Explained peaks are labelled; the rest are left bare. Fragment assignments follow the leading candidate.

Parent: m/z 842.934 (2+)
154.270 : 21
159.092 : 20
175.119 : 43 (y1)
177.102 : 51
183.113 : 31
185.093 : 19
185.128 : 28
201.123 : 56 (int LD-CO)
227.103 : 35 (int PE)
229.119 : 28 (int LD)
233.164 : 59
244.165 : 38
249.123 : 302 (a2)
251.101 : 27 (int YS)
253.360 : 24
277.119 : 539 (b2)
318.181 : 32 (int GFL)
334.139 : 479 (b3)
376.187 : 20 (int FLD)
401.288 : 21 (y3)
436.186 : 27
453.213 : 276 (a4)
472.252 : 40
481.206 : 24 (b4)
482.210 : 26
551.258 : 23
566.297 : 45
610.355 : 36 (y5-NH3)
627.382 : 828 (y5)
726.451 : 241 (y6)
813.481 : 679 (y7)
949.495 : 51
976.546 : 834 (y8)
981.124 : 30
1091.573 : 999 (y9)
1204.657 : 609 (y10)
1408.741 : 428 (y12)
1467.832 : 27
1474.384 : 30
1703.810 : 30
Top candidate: FEGFLDYSVPEILR
Match confidence: 99%
Calculated monoisotopic mass: 1683.8508 Da
Share of listed intensity explained: 91%
Bond coverage: 10 of 13
Protein match: ATP-dependent RNA helicase DHX29 (Dhx29, Q6PGC1)
Protein's organism: Mus musculus
Observed mass: 1683.853 Da
Stretches of unproven order: F1-E2, P10-E11

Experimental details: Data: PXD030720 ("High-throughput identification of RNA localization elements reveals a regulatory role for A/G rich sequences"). Biological source: Mus musculus. Sample details: material: RNA pull-down eluate from differentiated neuronal cell lysate; extract: desthiobiotinylated RNA affinity purification. The digest was prepared with trypsin. The instrument was Q Exactive HF. Fragments with a clear isotope pattern were recalculated as singly charged ions.